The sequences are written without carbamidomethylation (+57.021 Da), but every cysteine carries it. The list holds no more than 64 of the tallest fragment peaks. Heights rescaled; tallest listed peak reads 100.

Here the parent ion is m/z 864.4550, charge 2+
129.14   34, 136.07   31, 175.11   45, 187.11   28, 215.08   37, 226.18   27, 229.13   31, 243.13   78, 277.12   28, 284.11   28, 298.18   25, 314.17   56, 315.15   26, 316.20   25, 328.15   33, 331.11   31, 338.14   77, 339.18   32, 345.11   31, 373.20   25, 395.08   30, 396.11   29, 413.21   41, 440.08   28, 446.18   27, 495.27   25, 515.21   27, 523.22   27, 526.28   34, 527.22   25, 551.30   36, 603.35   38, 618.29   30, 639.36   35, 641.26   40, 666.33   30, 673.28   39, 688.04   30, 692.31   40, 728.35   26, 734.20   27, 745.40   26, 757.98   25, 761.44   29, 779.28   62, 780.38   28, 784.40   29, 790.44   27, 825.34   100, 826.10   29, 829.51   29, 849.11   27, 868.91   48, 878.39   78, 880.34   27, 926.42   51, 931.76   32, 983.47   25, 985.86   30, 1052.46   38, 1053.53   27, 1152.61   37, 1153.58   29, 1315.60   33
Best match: LEAVYLLTPAFGDYR
Confidence: firm, 99%
Modifications: none
Molecular formula: C82H122N18O23
Matched intensity: 30%
From protein: threonine-phosphate decarboxylase (Tery_1611, Q115D4)
Location: 110-124
Protein's organism: Trichodesmium erythraeum
Neutral mass: 1726.895 Da
Order not shown by the fragments: L1-E2, A10-D13
Fragment matches: {"y1": 175.11, "y2": 338.14, "y6": 728.35, "y7": 825.34, "y8": 926.42, "y10": 1152.61, "y11": 1315.60, "b2": 243.13, "b3": 314.17, "b4": 413.21, "b7-H2O": 784.40, "a2": 215.08, "imm Y": 136.07, "y10 13C": 1153.58}

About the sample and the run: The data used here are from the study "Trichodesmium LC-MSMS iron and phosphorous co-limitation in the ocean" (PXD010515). The sample derives from Trichodesmium erythraeum IMS101. Sample conditions: strain: IMS101. Proteins were cut into peptides with trypsin. Acquisition instrument: Orbitrap Fusion. Fragment masses are of low resolution, good to about 0.5 m/z.